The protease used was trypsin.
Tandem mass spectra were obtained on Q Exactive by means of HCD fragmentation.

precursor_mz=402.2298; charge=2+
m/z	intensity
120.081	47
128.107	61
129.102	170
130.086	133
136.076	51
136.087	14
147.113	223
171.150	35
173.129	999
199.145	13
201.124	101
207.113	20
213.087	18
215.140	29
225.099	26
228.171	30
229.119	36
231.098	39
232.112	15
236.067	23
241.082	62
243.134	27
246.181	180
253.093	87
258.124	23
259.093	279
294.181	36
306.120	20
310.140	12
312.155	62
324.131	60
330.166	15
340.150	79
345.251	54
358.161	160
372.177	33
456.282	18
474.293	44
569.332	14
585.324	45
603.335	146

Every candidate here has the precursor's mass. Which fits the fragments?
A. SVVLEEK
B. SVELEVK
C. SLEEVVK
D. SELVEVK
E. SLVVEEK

Result: C, SLEEVVK. b and y ions that find a matching peak: 1 for A, 2 for B, 7 for C, 4 for D and 3 for E.

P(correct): 99%
Ion assignments:
m/z 147.113: y(1)
m/z 246.181: y(2)
m/z 345.251: y(3)
m/z 474.293: y(4)
m/z 603.335: y(5)
m/z 201.124: b(2)
m/z 330.166: b(3)
m/z 129.102: y(1)-H2O
m/z 130.086: y(1)-NH3
m/z 228.171: y(2)-H2O
m/z 456.282: y(4)-H2O
m/z 585.324: y(5)-H2O
m/z 312.155: b(3)-H2O
m/z 173.129: a(2)
m/z 171.150: internal VV-CO
m/z 199.145: internal VV
m/z 215.140: internal LE-CO
m/z 229.119: internal EV
m/z 231.098: internal EE-CO
m/z 241.082: internal EE-H2O
m/z 243.134: internal LE
m/z 259.093: internal EE
m/z 340.150: internal EEV-H2O
m/z 358.161: internal EEV
m/z 372.177: internal LEE